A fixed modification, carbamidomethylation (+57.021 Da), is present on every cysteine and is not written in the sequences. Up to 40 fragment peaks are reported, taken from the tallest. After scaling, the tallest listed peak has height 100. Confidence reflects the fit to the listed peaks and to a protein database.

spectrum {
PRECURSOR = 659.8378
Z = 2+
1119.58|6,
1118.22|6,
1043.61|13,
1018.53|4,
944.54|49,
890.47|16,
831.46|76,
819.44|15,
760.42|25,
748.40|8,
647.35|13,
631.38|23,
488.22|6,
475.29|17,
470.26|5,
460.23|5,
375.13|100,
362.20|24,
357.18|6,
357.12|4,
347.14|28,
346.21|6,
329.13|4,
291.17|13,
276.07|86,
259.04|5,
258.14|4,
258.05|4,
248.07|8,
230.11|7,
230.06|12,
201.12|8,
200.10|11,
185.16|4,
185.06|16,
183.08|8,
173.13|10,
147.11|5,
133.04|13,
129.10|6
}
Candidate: CDVIAEGVIAGSK
Conf.: 99%
Formula: C55H95N15O20S | Error: +0.9 ppm | Protein's organism: Burkholderia thailandensis | Residues the ladder does not order: C1-D2, G7-V8, G11-S12
What each peak is:
375.13 → b3+
276.07 → b2+
831.46 → y9+
944.54 → y10+
347.14 → a3+
760.42 → y8+
362.20 → y4+
631.38 → y7+
475.29 → y5+
1043.61 → y11+
133.04 → a1+
291.17 → y3+
248.07 → a2+
488.22 → b4+
129.10 → y1-H2O+
357.18 → int(AEGV)
147.11 → y1+
357.12 → b3-H2O+
258.05 → b2-H2O+

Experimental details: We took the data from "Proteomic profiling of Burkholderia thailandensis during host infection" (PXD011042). The study covers Homo sapiens and Burkholderia thailandensis. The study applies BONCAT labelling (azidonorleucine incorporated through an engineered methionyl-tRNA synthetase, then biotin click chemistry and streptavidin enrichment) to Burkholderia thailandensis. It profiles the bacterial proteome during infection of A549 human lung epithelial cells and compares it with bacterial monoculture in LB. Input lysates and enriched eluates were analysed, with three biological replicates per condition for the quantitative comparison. The peptides result from digestion with trypsin. The experiment used Q Exactive as its mass spectrometer.